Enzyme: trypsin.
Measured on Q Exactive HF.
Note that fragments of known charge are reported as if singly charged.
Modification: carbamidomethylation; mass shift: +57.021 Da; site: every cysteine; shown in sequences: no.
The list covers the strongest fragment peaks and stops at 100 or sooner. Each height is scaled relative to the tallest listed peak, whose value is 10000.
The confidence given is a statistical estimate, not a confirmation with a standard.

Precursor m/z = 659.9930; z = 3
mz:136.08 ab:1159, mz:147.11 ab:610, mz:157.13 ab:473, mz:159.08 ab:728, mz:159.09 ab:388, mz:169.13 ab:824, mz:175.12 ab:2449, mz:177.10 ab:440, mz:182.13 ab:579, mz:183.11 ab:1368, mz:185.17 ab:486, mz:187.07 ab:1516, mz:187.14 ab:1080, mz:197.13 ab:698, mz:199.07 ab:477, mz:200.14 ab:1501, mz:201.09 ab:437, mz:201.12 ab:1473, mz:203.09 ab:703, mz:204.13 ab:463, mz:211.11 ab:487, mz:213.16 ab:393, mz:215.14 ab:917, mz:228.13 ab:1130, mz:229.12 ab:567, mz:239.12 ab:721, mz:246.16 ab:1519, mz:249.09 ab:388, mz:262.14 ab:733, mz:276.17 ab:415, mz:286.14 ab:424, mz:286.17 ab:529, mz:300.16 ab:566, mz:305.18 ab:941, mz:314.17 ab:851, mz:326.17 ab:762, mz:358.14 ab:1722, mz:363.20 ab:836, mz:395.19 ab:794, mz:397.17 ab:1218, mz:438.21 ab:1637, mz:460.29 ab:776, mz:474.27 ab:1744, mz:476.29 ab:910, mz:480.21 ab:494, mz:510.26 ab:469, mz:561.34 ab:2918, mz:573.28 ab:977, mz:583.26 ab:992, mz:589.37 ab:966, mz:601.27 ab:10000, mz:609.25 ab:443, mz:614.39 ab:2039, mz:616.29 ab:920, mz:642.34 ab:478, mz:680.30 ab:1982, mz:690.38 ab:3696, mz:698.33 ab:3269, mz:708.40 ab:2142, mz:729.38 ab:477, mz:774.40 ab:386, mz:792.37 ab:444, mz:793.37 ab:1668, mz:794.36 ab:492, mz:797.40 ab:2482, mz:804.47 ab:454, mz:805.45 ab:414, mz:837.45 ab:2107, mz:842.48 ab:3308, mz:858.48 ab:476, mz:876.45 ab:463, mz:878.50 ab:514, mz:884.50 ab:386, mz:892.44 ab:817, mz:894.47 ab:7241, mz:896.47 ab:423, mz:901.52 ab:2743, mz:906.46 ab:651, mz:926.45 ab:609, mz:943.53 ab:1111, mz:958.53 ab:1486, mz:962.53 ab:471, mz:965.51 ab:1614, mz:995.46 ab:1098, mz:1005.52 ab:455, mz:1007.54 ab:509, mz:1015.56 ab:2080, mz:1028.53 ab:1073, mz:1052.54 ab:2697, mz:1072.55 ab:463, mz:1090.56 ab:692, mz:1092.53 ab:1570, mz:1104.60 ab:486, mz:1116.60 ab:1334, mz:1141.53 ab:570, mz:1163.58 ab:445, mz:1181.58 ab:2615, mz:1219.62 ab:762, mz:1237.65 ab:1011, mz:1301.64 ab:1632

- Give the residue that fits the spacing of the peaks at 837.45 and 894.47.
  The two peaks differ by 57.02; this matches glycine (G), residue mass 57.02.

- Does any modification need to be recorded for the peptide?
  No, there is none to report.

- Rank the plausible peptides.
  THGAAYPVESAGFETTLAR
ID confidence: 0.99

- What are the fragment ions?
  601.27: b6, 894.47: y8, 690.38: y6, 698.33: b7, 561.34: y5, 1052.54: y10, 1181.58: y11, 797.40: b8, 175.12: y1, 837.45: y7, 438.21: b5, 965.51: y9, 246.16: y2, 201.12: int(VE-CO), 136.08: imm(Y), 995.46: b10-H2O, 187.14: int(TL-CO), 583.26: b6-H2O, 573.28: a6, 215.14: int(TL), 169.13: int(PV-CO), 460.29: y4, 326.17: int(PVE), 159.08: int(SA), 239.12: b2, 197.13: int(PV), 926.45: b9, 1141.53: b12, 229.12: int(VE), 286.17: int(TLA), 211.11: int(VE-H2O), 876.45: y8-H2O, 1163.58: y11-H2O

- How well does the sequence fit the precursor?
  Theory gives m/z 659.9937; the error is then -1.0 ppm.